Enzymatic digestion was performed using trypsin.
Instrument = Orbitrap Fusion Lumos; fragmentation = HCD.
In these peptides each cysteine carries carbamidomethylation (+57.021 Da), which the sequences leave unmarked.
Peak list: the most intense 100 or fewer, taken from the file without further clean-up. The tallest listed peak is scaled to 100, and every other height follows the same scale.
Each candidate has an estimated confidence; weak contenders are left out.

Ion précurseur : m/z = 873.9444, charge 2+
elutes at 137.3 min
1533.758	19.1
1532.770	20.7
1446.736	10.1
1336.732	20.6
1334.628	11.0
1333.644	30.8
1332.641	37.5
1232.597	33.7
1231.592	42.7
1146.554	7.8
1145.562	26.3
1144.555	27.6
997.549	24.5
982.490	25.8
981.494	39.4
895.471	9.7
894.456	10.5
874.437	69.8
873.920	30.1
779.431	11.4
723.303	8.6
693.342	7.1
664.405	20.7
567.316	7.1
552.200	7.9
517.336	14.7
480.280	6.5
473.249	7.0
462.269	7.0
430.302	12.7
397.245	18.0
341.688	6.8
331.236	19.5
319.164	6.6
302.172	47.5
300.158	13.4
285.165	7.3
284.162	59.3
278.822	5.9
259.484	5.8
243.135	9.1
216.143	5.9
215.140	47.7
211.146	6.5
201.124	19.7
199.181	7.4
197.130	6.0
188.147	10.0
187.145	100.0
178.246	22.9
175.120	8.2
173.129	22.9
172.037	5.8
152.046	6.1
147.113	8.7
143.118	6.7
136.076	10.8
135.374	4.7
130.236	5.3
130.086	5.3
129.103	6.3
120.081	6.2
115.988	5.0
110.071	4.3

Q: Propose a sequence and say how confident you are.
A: TISLTSYSDDFSVALK
Confidence: very strong
Also possible: none in contention

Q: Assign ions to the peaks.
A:
- 187.15: a2
- 284.16: b3-H2O
- 215.14: b2
- 302.17: b3
- 1231.59: y11
- 981.49: y9
- 1332.64: y12
- 1232.60: y11 M+1
- 1333.64: y12 M+1
- 1144.56: y10
- 1145.56: y10 M+1
- 982.49: y9 M+1
- 173.13: internal-IS-CO
- 664.41: y6
- 1532.77: y14
- 201.12: internal-IS
- 331.24: y3
- 397.25: b4-H2O
- 517.34: y5
- 430.30: y4
- 779.43: y7
- 136.08: immonium Y
- 894.46: y8
- 188.15: a2 M+1
- 147.11: y1
- 285.17: b3-H2O M+1
- 129.10: y1-H2O
- 120.08: immonium F
- 197.13: b2-H2O
- 216.14: b2 M+1
- 130.09: y1-NH3